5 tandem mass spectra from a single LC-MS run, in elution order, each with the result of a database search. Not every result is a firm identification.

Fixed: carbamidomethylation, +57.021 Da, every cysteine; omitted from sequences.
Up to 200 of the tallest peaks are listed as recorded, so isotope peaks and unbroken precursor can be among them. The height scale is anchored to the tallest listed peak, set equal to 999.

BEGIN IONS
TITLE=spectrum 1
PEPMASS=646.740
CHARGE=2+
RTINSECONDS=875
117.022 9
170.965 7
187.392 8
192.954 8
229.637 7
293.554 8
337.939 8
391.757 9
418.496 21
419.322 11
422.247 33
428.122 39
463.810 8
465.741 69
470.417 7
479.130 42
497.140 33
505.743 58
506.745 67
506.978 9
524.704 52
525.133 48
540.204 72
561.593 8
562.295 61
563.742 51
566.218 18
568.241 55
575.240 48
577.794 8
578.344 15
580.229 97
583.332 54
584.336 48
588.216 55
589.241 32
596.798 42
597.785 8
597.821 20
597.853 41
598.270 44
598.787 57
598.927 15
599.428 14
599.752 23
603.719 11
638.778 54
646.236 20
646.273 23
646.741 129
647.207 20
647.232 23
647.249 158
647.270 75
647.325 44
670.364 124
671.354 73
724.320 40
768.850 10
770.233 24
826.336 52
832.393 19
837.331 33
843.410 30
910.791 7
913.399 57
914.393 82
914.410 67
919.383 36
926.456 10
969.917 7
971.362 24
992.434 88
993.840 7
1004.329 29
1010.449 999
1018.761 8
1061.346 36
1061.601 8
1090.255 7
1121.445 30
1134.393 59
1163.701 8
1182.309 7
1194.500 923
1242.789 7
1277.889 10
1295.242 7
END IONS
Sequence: S[Phospho]DPY[Phospho]STGHLR
Confidence: 99%
Molecular formula: C48H75N15O23P2
What each peak is: int. PY[Phospho]S 428.122; b4-H3PO4 525.133; y5 583.332; p^2 646.741; y6 670.364; b7-H3PO4 770.233; y7 913.399; y8-H2O 992.434; y8 1010.449

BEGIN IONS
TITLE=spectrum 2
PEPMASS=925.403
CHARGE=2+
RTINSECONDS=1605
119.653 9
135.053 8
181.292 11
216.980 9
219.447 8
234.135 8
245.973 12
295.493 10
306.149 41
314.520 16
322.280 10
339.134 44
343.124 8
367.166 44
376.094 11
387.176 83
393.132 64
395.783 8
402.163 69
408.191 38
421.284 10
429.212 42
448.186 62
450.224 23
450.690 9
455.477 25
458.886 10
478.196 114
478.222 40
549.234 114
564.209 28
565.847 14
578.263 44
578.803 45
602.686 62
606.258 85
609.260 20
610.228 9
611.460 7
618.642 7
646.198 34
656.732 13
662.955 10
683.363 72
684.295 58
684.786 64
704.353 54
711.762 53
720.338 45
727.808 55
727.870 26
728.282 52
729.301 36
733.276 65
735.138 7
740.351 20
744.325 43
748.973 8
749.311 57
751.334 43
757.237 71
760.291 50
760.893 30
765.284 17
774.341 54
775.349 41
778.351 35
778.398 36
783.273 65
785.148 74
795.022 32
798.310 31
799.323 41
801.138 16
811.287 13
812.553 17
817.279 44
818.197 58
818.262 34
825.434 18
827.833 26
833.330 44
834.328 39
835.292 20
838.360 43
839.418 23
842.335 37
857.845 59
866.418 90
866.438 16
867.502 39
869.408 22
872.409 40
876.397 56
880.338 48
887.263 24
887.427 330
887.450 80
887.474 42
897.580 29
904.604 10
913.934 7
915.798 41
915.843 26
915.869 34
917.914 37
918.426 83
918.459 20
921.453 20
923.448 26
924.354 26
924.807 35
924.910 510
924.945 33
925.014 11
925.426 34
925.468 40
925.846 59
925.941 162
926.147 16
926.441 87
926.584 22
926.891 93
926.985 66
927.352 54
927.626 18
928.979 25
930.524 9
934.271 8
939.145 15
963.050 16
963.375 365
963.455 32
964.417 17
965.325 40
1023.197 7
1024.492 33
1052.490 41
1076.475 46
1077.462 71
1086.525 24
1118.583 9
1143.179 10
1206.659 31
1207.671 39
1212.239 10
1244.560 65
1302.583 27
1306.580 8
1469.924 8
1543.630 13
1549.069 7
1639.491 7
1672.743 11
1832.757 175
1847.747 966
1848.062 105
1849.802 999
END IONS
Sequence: FSDQAGPAIPTSNSY[Phospho]SK
Confidence: 80%
What each peak is: b4 478.196; b5 549.234; y4 564.209; a6 578.263; b6 606.258; y6 765.284; b8 774.341; b8+i 775.349; b9-H2O 869.408; b9 887.427; y8 963.375; y9 1076.475; y11 1244.560; p 1849.802

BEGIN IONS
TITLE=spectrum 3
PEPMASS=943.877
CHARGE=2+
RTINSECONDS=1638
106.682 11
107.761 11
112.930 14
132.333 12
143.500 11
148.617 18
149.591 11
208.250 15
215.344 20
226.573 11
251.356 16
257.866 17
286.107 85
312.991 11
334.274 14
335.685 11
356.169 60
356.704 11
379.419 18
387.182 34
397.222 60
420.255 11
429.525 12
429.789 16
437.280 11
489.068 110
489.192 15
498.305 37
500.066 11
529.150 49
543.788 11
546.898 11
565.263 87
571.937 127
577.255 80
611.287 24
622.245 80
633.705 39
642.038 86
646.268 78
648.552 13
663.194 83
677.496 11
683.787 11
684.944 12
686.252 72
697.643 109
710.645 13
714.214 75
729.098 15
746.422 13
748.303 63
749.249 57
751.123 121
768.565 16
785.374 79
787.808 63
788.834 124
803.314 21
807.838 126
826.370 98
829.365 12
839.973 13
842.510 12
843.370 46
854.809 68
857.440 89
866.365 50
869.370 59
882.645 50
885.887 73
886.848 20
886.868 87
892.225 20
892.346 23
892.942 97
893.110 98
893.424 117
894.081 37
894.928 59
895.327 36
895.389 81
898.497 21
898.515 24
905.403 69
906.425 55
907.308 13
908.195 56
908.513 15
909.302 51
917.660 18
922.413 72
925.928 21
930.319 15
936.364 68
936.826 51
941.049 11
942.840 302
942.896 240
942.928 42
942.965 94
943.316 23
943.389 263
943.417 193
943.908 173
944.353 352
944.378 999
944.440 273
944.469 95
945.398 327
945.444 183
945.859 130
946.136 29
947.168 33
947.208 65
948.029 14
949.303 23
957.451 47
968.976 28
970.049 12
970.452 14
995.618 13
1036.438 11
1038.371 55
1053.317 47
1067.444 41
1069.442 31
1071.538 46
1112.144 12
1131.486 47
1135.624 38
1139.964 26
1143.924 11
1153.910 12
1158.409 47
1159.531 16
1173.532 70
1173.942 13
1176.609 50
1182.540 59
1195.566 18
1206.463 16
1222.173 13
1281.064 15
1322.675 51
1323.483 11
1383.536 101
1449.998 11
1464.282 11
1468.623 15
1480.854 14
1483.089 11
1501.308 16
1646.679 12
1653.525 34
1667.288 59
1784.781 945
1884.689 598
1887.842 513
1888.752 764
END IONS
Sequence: DYINAY[Phospho]SHTMSEYGR
Confidence: 85%
Alternative assignments: DYINAYS[Phospho]HTMSEYGR (prob. 5%)
The doubt is over which residue is modified.
Molecular formula: C78H112N21O30PS
What each peak is, taking the likeliest candidate: b4-NH3 489.192; b5 577.255; y5 611.287; y7 843.370; b7 907.308; y9 1067.444

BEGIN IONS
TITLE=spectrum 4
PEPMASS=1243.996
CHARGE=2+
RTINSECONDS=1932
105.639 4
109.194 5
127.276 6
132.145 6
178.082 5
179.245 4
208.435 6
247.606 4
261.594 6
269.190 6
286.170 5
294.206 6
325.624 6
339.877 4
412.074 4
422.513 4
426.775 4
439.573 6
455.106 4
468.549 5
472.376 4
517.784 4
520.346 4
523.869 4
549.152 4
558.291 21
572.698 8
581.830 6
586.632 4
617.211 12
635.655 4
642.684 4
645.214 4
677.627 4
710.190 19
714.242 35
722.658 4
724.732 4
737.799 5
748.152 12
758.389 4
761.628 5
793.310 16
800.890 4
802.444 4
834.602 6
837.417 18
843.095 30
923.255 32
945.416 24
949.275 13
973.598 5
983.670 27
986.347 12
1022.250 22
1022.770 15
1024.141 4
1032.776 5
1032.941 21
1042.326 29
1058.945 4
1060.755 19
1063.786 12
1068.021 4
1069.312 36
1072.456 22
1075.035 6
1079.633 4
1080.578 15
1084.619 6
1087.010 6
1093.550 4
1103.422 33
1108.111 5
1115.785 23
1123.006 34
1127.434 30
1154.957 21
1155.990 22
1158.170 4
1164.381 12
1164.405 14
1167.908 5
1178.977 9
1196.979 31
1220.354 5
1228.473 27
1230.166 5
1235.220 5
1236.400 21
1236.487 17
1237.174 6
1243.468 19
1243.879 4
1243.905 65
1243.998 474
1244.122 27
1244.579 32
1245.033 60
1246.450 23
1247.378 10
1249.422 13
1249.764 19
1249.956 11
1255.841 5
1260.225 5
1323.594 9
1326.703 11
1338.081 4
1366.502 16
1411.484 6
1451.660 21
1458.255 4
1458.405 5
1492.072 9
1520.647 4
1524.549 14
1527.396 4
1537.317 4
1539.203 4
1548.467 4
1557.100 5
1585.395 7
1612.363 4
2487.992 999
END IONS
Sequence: LEHLESQELDEQIY[Phospho]QEDEC
Confidence: 90%
Molecular formula: C100H152N25O45PS
What each peak is: b7 837.417; y6 923.255; b16^2 1032.941; b18^2 1154.957; y8 1164.381; p^2 1243.998; b11 1323.594; b12 1451.660

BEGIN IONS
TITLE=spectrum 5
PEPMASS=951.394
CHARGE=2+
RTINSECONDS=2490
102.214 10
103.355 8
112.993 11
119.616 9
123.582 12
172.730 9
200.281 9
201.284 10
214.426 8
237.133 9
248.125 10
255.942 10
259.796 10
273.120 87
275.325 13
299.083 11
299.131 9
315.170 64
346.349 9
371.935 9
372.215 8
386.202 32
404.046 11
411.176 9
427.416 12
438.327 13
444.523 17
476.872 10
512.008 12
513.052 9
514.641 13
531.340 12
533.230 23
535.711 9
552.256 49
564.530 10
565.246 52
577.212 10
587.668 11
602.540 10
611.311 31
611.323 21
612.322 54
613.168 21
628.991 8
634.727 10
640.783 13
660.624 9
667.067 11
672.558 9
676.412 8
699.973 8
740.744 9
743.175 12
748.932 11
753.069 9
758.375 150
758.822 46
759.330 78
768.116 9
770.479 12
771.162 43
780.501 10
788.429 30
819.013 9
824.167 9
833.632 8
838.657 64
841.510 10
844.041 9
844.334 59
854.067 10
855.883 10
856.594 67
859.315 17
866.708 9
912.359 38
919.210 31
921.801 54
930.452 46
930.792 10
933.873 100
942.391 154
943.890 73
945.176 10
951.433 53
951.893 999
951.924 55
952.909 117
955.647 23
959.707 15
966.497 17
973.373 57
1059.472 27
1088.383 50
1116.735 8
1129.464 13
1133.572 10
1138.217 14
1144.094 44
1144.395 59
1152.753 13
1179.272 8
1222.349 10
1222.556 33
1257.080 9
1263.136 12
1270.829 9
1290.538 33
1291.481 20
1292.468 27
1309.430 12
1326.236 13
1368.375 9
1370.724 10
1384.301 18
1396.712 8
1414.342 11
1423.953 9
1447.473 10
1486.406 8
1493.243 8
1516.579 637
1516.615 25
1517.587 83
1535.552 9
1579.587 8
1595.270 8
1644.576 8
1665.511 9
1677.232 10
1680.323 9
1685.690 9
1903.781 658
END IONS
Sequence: ASGGLPQFGDEY[Phospho]DFYR
Confidence: 55%
Alternative assignments: ASGGLPQFGDEYDFY[Phospho]R (prob. 35%)
The doubt is over which residue is modified.
What each peak is, taking the likeliest candidate: b4 273.120; b5 386.202; b7 611.311; b8 758.375; p-H2O^2 942.391; b11 1059.472; y8 1144.395; y9 1291.481; y11 1516.579; y11+i 1517.587

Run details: Sampled organism(s): Homo sapiens. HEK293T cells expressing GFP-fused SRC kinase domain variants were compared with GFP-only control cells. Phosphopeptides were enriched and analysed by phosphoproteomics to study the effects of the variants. Conditions of this sample: strain: HEK293T; material: cell lysate; extract: TiO2 phosphopeptide enrichment. Proteins were subjected to digestion with trypsin.